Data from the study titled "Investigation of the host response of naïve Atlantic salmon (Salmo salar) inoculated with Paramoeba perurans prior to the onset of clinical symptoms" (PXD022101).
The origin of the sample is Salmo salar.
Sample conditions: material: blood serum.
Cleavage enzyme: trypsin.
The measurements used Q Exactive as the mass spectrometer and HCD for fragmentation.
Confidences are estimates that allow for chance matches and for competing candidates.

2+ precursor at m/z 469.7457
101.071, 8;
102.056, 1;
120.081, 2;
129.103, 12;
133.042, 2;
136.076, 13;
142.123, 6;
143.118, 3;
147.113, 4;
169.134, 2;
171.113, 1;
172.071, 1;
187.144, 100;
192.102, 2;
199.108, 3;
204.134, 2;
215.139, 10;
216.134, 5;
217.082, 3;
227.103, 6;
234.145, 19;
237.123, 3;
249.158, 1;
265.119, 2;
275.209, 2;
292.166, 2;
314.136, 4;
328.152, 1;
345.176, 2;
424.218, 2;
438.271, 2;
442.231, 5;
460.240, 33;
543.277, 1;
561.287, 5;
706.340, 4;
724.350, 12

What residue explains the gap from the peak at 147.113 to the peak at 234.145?
The residue matching the gap of 87.032 is serine (S), residue mass 87.032.

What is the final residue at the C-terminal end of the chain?
Lysine, written K.

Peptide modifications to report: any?
Modifications to report: none.

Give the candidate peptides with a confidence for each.
TIYTPESK
Confidence in the match: high

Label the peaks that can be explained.
y1: 147.113
y2: 234.145
y4: 460.240
y5: 561.287
y6: 724.350
b2: 215.139
y1-H2O: 129.103
y2-H2O: 216.134
y3-H2O: 345.176
y4-H2O: 442.231
y5-H2O: 543.277
y6-H2O: 706.340
a2: 187.144
internal TP-CO: 171.113
internal TP: 199.108
internal ES: 217.082
internal PE: 227.103
internal YT-CO: 237.123
internal YT: 265.119
internal PES: 314.136
internal TPE: 328.152
immonium E: 102.056
immonium Y: 136.076